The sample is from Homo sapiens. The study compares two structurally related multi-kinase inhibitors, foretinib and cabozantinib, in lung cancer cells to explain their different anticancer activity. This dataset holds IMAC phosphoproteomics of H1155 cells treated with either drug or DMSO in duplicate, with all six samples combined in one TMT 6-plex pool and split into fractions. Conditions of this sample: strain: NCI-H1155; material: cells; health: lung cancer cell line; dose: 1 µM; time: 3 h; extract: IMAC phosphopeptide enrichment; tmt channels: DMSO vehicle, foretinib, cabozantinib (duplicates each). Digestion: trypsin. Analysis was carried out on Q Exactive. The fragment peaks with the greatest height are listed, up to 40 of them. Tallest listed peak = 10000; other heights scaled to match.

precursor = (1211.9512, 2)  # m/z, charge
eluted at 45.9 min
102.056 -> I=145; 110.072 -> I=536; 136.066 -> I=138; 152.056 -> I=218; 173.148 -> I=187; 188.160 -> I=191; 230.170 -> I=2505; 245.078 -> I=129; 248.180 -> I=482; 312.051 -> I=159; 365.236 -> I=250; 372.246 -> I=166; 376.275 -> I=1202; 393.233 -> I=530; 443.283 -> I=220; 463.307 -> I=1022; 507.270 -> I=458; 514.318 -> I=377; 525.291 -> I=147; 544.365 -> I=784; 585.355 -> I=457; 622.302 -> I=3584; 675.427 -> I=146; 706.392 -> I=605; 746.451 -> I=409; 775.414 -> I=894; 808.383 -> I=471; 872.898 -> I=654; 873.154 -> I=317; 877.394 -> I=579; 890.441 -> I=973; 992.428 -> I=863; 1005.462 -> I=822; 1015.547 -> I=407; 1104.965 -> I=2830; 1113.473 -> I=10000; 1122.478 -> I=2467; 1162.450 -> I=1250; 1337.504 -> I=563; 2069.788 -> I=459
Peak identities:
622.302,b3
230.170,tag ion
376.275,y1
463.307,y2
890.441,y6-H3PO4
775.414,y5-H3PO4
992.428,b6-H3PO4
1005.462,y7-H3PO4
706.392,y4
1337.504,b9-H3PO4
393.233,b1
808.383,b4
507.270,b2
365.236,a1
102.056,immonium E
Likeliest peptide: (tmt)-YNDWS(ph)DDDDDS(ph)NESK(tmt) - high
Monoisotopic mass: 2421.8929 Da
Backbone bonds with an ion: 7 of 14
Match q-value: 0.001
From protein: Armadillo repeat-containing X-linked protein 3 (ARMCX3, Q9UH62)
Protein positions: 57-71
Taxon: Homo sapiens
Measured neutral mass: 2421.888 Da